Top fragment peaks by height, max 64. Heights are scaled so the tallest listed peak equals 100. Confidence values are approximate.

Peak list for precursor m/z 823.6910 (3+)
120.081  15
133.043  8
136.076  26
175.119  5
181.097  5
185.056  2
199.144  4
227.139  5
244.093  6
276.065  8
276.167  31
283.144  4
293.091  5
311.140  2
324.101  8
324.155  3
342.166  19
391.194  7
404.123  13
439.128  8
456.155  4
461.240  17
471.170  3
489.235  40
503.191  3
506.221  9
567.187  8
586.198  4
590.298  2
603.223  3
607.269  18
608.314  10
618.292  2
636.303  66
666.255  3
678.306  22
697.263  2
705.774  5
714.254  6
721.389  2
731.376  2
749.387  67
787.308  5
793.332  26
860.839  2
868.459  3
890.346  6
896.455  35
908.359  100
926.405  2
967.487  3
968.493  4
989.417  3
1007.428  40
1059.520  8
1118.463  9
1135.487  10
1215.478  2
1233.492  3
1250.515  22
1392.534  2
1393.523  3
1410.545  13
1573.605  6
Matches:
1) (+26)-ISDFFLFYC(cam)DQVDDATDDTR (confidence 0.90)
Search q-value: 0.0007; Observed mass: 2468.051 Da
Fragment assignments: {"imm. F": 120.081, "imm. C(cam)": 133.043, "imm. Y": 136.076, "y1": 175.119, "a2": 199.144, "b2": 227.139, "int. DQ": 244.093, "int. C(cam)D": 276.065, "y2": 276.167, "int. FY-CO": 283.144, "int. FY": 311.140, "int. YC(cam)": 324.101, "b3-H2O": 324.155, "b3": 342.166, "y3": 391.194, "int. C(cam)DQ": 404.123, "int. YC(cam)D": 439.128, "a4": 461.240, "int. FYC(cam)": 471.170, "b4": 489.235, "int. C(cam)DQV": 503.191, "y4": 506.221, "int. YC(cam)DQ": 567.187, "int. FYC(cam)D": 586.198, "y5": 607.269, "b5-H2O": 618.292, "b5": 636.303, "y6": 678.306, "y12-NH3^2": 697.263, "y12^2": 705.774, "a6": 721.389, "b6-H2O": 731.376, "b6": 749.387, "y13^2": 787.308, "y7": 793.332, "y14^2": 860.839, "a7": 868.459, "y8-H2O": 890.346, "b7": 896.455, "y8": 908.359, "y9-H2O": 989.417, "y9": 1007.428, "b8": 1059.520, "y10-NH3": 1118.463, "y10": 1135.487, "y11-NH3": 1233.492, "y11": 1250.515, "y12-H2O": 1392.534, "y12-NH3": 1393.523, "y12": 1410.545, "y13": 1573.605}

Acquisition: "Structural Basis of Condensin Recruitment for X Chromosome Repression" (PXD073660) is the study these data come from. Sample: Caenorhabditis elegans. Sample details: treatment: BS3 cross-linking; dose: 0.5 mM BS3; extract: in-gel trypsin digest of cross-linked bands. Enzymatic digestion was performed using trypsin. Instrument: Orbitrap Ascend.